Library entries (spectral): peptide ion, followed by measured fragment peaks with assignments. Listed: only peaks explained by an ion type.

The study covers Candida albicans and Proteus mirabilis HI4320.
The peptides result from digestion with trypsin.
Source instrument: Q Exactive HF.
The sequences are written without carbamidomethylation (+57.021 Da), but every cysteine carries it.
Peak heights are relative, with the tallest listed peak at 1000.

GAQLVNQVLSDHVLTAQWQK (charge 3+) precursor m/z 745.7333
129.066: 570 b2; 129.102: 406 y1-H2O; 130.087: 213 y1-NH3; 147.113: 321 y1; 159.092: 508 Imm-W; 257.125: 1000 b3; 257.161: 173 y2-H2O; 258.147: 351 y2-NH3;
275.173: 146 y2; 314.208: 129 internal-VLT; 342.176: 438 internal-VNQ; 370.210: 251 b4; 444.230: 116 y3-NH3; 453.212: 92 internal-LSDH; 455.262: 111 internal-QLVN; 461.251: 245 y3;
660.351: 184 y5; 761.393: 183 y6; 874.481: 267 y7; 973.535: 94 y8; 1312.676: 116 y11
Confidence in the match: high

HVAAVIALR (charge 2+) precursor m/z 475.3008
143.082: 26 internal-AA; 143.118: 47 internal-VA-CO; 157.133: 26 internal-IA-CO; 158.093: 77 y1-NH3; 171.113: 47 internal-VA; 175.119: 313 y1; 185.129: 52 internal-IA; 185.164: 20 internal-VI-CO;
209.140: 1000 a2; 213.158: 22 internal-VI; 237.134: 327 b2; 242.150: 207 internal-VAA; 271.177: 68 y2-NH3; 284.197: 51 internal-AVI; 288.203: 123 y2; 290.161: 105 b3-H2O;
308.173: 26 b3; 341.219: 35 internal-VAAV; 342.216: 81 y3-NH3; 355.233: 115 internal-AAVI; 359.241: 43 y3; 379.208: 33 b4; 455.296: 37 y4-NH3; 472.321: 46 y4;
571.396: 53 y5; 642.429: 97 y6; 713.466: 697 y7; 812.535: 272 y8
Confidence in the match: high